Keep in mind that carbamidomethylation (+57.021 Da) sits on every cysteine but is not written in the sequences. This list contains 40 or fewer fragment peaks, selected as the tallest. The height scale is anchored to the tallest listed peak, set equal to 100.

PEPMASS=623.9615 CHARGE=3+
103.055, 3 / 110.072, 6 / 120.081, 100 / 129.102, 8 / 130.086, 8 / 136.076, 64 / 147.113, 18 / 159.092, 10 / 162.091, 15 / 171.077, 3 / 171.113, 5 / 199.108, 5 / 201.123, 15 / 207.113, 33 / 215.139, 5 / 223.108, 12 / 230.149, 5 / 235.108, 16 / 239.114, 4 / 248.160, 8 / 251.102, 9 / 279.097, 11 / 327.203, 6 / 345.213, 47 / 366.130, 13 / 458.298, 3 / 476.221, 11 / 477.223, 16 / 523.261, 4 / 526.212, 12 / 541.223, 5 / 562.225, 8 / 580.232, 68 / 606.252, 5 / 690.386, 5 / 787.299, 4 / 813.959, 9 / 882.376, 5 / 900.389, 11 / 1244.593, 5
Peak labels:
120.081 → imm(F)
136.076 → imm(Y)
345.213 → y3
207.113 → a2
147.113 → y1
235.108 → b2
366.130 → int(SYD)
223.108 → int(SY-CO)
279.097 → int(YD)
251.102 → int(SY)
130.086 → y1-NH3
248.160 → y2
129.102 → y1-H2O
327.203 → y3-H2O
110.072 → imm(H)
171.113 → int(LG)
1244.593 → y12
199.108 → int(PT)
230.149 → y2-H2O
690.386 → y6
239.114 → int(TH)
458.298 → y4
Best match: FSYDLGSGDTHTMIPTK (prob. 0.90)
Theoretical neutral mass: 1868.8615 Da | Explained intensity: 65% | Backbone bonds with an ion: 7 of 16 | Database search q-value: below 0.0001 | Source protein: Laminin subunit alpha-2 (LAMA2, P24043) | Location: 2825-2841 | Protein's organism: Homo sapiens | Observed mass: 1868.863 Da | Stretches of unproven order: F1-S2, Y3-L5, G6-H11, T12-M13

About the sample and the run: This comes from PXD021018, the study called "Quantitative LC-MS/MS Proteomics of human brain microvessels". Source organism: Homo sapiens. The sample: material: brain microvessels; extract: tryptic peptides (FASP). enzyme=trypsin. Fragmentation was carried out by HCD, with Q Exactive HF as the instrument.